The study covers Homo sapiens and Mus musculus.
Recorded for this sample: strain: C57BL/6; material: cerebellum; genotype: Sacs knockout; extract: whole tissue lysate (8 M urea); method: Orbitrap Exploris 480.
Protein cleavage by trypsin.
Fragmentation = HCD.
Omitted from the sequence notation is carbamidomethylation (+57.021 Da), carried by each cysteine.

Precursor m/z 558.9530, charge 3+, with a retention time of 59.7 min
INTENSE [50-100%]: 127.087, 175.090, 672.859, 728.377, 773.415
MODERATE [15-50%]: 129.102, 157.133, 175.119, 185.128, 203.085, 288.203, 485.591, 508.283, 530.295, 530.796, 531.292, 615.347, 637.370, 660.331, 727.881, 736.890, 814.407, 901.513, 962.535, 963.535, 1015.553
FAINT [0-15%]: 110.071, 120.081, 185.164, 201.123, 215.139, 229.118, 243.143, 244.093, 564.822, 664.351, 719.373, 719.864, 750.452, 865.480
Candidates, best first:
  AMQDTINKLENELR (firm, 99%)
Modified residues: none; Backbone bonds with an ion: 11 of 13; Neutral mass: 1673.837 Da; Residues the ladder does not order: A1-M2, N11-E12
Matched peaks:
- a2, 175.090
- y12-NH3(2+), 728.377
- y6, 773.415
- y11(2+), 672.859
- y5, 660.331
- y12(2+), 736.890
- y8, 1015.553
- y1, 175.119
- y4, 531.292
- y12-H2O(2+), 727.881
- y8(2+), 508.283
- y10(2+), 615.347
- b2, 203.085
- y7, 901.513
- y2, 288.203
- internal QD, 244.093
- internal NK, 243.143
- internal TI, 215.139
- y11-NH3(2+), 664.351
- y9(2+), 564.822